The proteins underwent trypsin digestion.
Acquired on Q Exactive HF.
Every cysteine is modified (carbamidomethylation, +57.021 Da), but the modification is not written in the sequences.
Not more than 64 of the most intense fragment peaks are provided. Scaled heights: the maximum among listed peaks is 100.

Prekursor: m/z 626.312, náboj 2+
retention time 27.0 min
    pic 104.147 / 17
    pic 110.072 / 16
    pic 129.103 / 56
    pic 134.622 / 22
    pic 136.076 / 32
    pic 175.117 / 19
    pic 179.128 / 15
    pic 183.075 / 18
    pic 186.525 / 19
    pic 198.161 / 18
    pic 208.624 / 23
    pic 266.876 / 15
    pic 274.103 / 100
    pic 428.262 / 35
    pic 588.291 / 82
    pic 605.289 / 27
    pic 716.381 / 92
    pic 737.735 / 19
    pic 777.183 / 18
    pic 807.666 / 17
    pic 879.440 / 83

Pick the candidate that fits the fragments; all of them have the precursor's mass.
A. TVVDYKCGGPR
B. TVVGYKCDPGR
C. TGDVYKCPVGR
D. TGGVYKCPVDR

Candidate C: TGDVYKCPVGR. The b and y ions that match come to 1 for A, 1 for B, 6 for C and 1 for D.

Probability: 0.99
Fragment ions:
- 274.103: b(3)
- 716.381: y(6)
- 879.440: y(7)
- 588.291: y(5)
- 428.262: y(4)
- 136.076: Y immonium
- 175.117: y(1)